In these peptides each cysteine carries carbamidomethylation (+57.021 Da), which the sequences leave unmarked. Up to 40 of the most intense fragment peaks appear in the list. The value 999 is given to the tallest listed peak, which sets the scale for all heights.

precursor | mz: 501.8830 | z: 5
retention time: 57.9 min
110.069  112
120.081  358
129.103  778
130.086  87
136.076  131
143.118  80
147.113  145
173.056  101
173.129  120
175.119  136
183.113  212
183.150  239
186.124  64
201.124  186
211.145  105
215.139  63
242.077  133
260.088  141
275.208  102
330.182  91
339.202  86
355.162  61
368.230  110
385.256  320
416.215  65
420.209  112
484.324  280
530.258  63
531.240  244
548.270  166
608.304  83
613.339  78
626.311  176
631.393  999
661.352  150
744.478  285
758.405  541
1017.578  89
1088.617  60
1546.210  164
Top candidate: EVTGKEPLIEAIHAGLECGIIKK
Certainty: 60%
Peak identities:
110.069  112 (?)
120.081  358 (?)
129.103  778 (y1-18)
130.086  87 (y1-17)
136.076  131 (?)
143.118  80 (?)
147.113  145 (y1)
173.056  101 (?)
173.129  120 (?)
175.119  136 (?)
183.113  212 (?)
183.150  239 (?)
186.124  64 (?)
201.124  186 (a2)
211.145  105 (?)
215.139  63 (?)
242.077  133 (?)
260.088  141 (?)
275.208  102 (y2)
330.182  91 (?)
339.202  86 (?)
355.162  61 (?)
368.230  110 (?)
385.256  320 (?)
416.215  65 (?)
420.209  112 (?)
484.324  280 (?)
530.258  63 (?)
531.240  244 (?)
548.270  166 (?)
608.304  83 (?)
613.339  78 (y11^2)
626.311  176 (b6-18)
631.393  999 (?)
661.352  150 (?)
744.478  285 (?)
758.405  541 (?)
1017.578  89 (y9)
1088.617  60 (y10)
1546.210  164 (?)

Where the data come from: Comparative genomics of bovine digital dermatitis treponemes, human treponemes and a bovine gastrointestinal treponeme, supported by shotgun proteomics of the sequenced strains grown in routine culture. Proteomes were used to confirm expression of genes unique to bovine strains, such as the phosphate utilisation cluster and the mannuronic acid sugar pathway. Sample details: organism: Treponema phagedenis; material: cell pellet. Protease for the digest: trypsin. The peptides were measured on Q Exactive.